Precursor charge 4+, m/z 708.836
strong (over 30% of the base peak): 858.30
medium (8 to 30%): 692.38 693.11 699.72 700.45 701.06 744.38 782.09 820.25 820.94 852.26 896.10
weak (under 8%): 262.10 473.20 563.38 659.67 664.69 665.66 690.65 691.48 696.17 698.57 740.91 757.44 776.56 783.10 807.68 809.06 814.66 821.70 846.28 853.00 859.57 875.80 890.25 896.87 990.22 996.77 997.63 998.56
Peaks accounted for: {"563.38": "y(4)", "692.38": "y(5) +E", "691.48": "y(11)(2+)", "776.56": "y(13)(2+) +GI", "744.38": "y(19)(3+)", "782.09": "y(20)(3+) +L", "820.25": "y(21)(3+) +D", "896.10": "y(23)(3+) +NL", "262.10": "b(2) +FN", "997.63": "b(18)(2+)", "473.20": "b(4)-NH3"}
Proposed sequence: FNLDLTHPVEDGIFDSGNFEQFLR + a sodium ion in place of a proton (+21.982 Da) (site open), probability 40%
Neutral mass: 2831.315 Da

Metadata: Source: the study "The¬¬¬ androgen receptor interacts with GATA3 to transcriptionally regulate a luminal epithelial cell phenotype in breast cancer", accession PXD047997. Derived from Homo sapiens. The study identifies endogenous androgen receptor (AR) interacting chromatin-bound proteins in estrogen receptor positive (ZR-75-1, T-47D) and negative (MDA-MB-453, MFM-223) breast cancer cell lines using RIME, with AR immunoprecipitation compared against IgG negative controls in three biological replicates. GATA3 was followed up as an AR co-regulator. Recorded for this sample: material: breast cancer cell line chromatin; extract: chromatin immunoprecipitation (RIME). Digestion protease: trypsin. Instrument used: LTQ Orbitrap Velos. Fragmentation used: CID. The fragment scans are low resolution (about ±0.5 m/z).